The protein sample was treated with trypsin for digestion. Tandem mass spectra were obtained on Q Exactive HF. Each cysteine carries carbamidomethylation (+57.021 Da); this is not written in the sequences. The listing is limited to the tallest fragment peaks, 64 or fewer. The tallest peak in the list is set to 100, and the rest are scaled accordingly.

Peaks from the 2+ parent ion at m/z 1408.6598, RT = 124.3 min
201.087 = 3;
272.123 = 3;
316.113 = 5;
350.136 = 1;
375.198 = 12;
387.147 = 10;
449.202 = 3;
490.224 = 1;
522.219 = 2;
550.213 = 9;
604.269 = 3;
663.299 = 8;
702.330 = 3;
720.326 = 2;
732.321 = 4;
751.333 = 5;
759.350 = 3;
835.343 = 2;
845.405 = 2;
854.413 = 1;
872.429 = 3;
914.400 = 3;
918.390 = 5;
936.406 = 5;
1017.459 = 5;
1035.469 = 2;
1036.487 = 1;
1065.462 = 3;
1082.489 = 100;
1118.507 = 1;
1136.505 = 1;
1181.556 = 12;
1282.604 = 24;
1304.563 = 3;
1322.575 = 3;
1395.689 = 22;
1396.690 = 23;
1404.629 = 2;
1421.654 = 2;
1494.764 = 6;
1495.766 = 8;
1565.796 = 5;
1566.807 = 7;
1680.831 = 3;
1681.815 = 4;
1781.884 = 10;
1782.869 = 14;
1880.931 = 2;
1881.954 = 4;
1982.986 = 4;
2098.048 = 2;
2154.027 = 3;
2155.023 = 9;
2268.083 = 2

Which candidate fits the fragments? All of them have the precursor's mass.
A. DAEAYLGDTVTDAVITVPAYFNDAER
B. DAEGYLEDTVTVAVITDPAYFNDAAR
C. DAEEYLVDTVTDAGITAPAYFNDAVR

Pick A, DAEAYLGDTVTDAVITVPAYFNDAER. b and y ions matched to peaks: 26 for A, 1 for B and 3 for C.

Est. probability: 90%
Annotated peaks: 201.087 internal AE; 272.123 internal AEA; 316.113 b3; 375.198 y3; 387.147 b4; 449.202 internal YLGD; 490.224 y4; 522.219 a5; 550.213 b5; 604.269 y5; 663.299 b6; 720.326 b7; 751.333 y6; 835.343 b8; 914.400 y7; 918.390 b9-H2O; 936.406 b9; 1017.459 b10-H2O; 1035.469 b10; 1065.462 y9-NH3; 1082.489 y9; 1118.507 b11-H2O; 1136.505 b11; 1181.556 y10; 1282.604 y11; 1304.563 b13-H2O; 1322.575 b13; 1395.689 y12; 1396.690 y12 isotope; 1421.654 b14; 1494.764 y13; 1495.766 y13 isotope; 1565.796 y14; 1566.807 y14 isotope; 1680.831 y15; 1781.884 y16; 1880.931 y17; 2154.027 y20